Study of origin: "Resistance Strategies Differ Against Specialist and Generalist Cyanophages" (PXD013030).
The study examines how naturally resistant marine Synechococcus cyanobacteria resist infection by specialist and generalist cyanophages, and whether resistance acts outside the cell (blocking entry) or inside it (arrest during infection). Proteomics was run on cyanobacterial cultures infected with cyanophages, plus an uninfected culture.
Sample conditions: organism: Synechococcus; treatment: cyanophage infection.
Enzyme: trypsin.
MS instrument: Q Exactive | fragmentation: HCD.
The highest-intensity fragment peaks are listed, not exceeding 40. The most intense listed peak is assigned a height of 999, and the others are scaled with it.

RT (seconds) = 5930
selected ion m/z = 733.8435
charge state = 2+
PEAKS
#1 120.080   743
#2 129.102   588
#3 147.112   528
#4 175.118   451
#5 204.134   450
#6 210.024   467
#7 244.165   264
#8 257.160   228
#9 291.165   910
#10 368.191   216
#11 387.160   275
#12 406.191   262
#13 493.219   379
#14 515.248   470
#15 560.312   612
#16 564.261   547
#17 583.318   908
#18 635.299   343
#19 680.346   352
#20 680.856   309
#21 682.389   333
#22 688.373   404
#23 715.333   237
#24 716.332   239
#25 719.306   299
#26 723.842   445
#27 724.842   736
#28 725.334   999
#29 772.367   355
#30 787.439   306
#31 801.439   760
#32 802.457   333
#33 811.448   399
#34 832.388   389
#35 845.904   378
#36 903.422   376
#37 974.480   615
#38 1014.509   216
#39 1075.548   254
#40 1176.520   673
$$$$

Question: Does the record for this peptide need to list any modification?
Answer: Nope.

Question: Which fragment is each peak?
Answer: y1+ +K 147.11; y2+ +G 204.13; y3+ +S 291.17; y4+ +D 406.19; y5+ +S 493.22; y6+ +A 564.26; y7+ +A 635.30; b3+ +RDD 387.16; b6+ +NAF 719.31; b7+ +L 832.39; b8+ +A 903.42; b11+ +ASD 1176.52; y1-H2O+ 129.10; p-H2O++ 724.84; p-NH3++ 725.33; immonium F 120.08

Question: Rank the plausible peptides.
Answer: RDDNAFLAASDSGK (confident)

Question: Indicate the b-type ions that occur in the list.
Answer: b3, b6, b7, b8 and b11.

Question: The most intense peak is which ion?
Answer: That peak, m/z 725.334, is p-NH3++: the whole peptide after loss of ammonia.

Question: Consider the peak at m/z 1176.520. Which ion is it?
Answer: That's b11+ at m/z 1176.520, in other words the first 11 residues (RDDNAFLAASD), charge 1+.

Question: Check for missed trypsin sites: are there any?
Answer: Missed after R1; count 1.